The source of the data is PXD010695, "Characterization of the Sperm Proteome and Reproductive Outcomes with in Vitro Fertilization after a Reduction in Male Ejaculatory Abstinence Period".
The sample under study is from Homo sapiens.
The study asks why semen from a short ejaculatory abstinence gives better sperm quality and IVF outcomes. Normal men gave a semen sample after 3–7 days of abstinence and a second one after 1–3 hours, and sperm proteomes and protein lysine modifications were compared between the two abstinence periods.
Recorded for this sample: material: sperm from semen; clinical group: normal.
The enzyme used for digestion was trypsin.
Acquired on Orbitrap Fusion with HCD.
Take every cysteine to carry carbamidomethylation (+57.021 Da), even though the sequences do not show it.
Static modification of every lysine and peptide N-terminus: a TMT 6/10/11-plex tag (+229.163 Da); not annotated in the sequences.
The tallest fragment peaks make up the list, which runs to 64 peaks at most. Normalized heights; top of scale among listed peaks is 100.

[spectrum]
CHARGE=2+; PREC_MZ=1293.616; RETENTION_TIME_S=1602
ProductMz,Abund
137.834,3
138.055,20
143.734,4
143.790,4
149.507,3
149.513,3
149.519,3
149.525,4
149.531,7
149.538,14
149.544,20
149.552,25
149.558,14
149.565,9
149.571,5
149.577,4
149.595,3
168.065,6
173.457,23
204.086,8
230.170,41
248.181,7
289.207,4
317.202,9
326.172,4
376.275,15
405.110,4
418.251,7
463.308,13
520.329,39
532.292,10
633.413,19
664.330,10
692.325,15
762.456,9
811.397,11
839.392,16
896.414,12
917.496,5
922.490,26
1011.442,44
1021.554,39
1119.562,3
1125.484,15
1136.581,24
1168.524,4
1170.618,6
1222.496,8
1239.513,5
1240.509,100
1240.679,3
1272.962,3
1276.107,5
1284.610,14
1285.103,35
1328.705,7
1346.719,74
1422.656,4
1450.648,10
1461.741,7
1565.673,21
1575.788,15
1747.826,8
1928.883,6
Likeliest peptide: STNCFGDNDPIDVCEIGSK
Conf.: 99%
Mods: only the fixed ones; Elemental formula: C102[13C]8H174N26[15N]2O39S2; Protein match: Inorganic pyrophosphatase 2, mitochondrial (PPA2, Q9H2U2); Location: 158-176; Neutral mass: 2585.217 Da; Order taken from the database: P10-I11
Ion assignments: 230.17 = cleaved tag; 289.21 = a1; 317.20 = b1; 326.17 = int(DPI); 376.28 = y1; 418.25 = b2; 463.31 = y2; 520.33 = y3; 532.29 = b3; 633.41 = y4; 664.33 = a4; 692.33 = b4; 762.46 = y5; 811.40 = a5; 839.39 = b5; 896.41 = b6; 922.49 = y6; 1011.44 = b7; 1021.55 = y7; 1119.56 = y8-NH3; 1125.48 = b8; 1136.58 = y8; 1222.50 = b9-H2O; 1240.51 = b9; 1284.61 = parent-H2O^2+; 1285.10 = parent-NH3^2+; 1328.71 = y10-H2O; 1346.72 = y10; 1422.66 = a11; 1450.65 = b11; 1461.74 = y11; 1565.67 = b12; 1575.79 = y12; 1747.83 = y14